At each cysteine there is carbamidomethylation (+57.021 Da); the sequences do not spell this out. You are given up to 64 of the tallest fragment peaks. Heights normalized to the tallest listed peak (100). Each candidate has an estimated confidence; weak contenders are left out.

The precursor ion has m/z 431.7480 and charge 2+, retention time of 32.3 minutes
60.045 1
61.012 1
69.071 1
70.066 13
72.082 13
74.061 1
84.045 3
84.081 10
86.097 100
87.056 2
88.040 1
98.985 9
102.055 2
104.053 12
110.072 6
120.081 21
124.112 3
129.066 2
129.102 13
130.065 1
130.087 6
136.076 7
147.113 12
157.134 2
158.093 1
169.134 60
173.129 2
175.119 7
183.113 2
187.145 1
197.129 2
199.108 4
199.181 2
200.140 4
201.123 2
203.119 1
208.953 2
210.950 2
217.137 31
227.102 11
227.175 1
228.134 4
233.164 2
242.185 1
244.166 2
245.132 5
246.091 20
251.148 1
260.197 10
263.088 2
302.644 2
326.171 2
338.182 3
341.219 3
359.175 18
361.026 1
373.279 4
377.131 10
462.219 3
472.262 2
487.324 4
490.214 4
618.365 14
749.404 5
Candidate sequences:
- LMMNLLK (near certain)
PTMs: none; Monoisotopic mass: 861.4816 Da; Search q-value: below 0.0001; Protein: Calcium binding protein 39 (EmuJ_000203600, A0A087W0P8); Protein's organism: Echinococcus multilocularis; Precursor neutral mass: 861.481 Da
Peak labels: 147.113 -> y(1) +K | 260.197 -> y(2) +L | 373.279 -> y(3) +L | 487.324 -> y(4) +N | 244.166 -> y(4)²⁺ | 618.365 -> y(5) +M | 749.404 -> y(6) +M | 245.132 -> b(2) +LM | 490.214 -> b(4) +MN | 129.102 -> y(1)-H2O | 130.087 -> y(1)-NH3 | 242.185 -> y(2)-H2O | 217.137 -> a(2) | 462.219 -> a(4) | 199.181 -> internal-LL-CO | 200.140 -> internal-NL-CO | 227.175 -> internal-LL | 228.134 -> internal-NL | 246.091 -> internal-MN | 263.088 -> internal-MM | 341.219 -> internal-NLL | 359.175 -> internal-MNL | 377.131 -> internal-MMN | 472.262 -> internal-MNLL | 84.081 -> K-NH3 immonium | 86.097 -> L/I immonium | 87.056 -> N immonium | 104.053 -> M immonium

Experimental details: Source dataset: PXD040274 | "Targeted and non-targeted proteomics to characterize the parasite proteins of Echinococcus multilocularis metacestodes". The sample material stems from Echinococcus multilocularis. Recorded for this sample: material: metacestode vesicle tissue; method: nanoLC C18, Q Exactive, data-dependent label-free. Protease used: trypsin. The fragments were produced by HCD.